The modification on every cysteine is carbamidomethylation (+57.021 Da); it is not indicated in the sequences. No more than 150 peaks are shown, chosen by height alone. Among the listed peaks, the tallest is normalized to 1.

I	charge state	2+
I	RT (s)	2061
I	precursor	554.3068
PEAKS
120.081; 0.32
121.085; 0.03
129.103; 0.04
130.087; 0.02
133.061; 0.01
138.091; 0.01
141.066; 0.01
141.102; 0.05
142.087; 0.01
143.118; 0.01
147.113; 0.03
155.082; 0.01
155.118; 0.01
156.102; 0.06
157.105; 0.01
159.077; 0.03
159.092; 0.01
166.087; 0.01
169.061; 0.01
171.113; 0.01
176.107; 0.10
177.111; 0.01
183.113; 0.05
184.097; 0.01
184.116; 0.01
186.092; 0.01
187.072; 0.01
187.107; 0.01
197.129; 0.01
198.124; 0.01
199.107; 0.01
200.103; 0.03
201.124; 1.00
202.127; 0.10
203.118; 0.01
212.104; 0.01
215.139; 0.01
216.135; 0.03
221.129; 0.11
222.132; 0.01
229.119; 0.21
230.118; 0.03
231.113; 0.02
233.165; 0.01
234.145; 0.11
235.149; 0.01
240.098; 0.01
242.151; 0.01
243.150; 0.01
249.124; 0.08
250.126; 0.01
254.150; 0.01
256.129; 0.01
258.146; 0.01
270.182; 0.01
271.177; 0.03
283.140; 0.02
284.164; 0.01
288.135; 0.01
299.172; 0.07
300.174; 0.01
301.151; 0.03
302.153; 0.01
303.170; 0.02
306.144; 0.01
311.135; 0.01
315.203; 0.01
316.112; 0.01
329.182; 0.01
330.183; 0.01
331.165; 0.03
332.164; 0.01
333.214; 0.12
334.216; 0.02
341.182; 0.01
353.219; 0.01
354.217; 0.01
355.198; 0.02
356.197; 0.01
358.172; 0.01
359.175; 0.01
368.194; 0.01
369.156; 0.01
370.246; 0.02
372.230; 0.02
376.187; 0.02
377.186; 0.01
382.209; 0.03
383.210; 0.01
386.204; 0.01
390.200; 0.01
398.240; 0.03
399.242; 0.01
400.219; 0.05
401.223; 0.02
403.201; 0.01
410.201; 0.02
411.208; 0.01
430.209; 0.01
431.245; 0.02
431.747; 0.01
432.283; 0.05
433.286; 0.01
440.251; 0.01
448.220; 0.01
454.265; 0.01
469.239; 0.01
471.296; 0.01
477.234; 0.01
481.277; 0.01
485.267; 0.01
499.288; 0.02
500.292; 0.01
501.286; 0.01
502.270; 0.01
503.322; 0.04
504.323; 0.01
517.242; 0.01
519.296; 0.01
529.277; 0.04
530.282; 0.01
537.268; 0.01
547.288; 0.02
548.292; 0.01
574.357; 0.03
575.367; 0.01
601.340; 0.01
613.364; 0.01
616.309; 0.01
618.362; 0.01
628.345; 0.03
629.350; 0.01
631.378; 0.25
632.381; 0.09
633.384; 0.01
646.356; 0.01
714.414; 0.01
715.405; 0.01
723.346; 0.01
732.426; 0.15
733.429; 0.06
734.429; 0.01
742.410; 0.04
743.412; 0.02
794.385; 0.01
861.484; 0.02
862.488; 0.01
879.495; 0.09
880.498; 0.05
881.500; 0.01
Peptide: DIFTGAAVVSK (confidence 0.99)
Modifications: none
Error: +1.7 ppm
Matched intensity: 73%
Bonds covered: 9 of 10
Protein match: Sorting nexin-1 (SNX1, Q13596)
Protein's organism: Homo sapiens
Peak identities:
120.081: imm. F
121.085: imm. F M+1
129.103: y1-H2O
130.087: y1-NH3
141.066: internal-TG-H2O
143.118: internal-AV-CO
147.113: y1
159.077: internal-TG
171.113: internal-AV
187.107: internal-VS
200.103: internal-GAA
201.124: a2
202.127: a2 M+1
216.135: y2-H2O
221.129: internal-FT-CO
222.132: internal-FT-CO M+1
229.119: b2
231.113: internal-FT-H2O
234.145: y2
235.149: y2 M+1
242.151: internal-AAV
249.124: internal-FT
250.126: internal-FT M+1
270.182: internal-AVV
288.135: internal-FTG-H2O
299.172: internal-GAAV
300.174: internal-GAAV M+1
301.151: internal-TGAA
302.153: internal-TGAA M+1
306.144: internal-FTG
315.203: y3-H2O
333.214: y3
334.216: y3 M+1
358.172: b3-H2O
376.187: b3
431.245: y9-H2O²⁺
431.747: y9-H2O²⁺ M+1
432.283: y4
433.286: y4 M+1
440.251: y9²⁺
477.234: b4
503.322: y5
504.323: y5 M+1
574.357: y6
613.364: y7-H2O
631.378: y7
632.381: y7 M+1
633.384: y7 M+2
714.414: y8-H2O
715.405: y8-NH3
732.426: y8
733.429: y8 M+1
734.429: y8 M+2
861.484: y9-H2O
862.488: y9-H2O M+1
879.495: y9
880.498: y9 M+1
881.500: y9 M+2

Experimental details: The origin of the sample is Homo sapiens. Tandem mass spectra were obtained by HCD.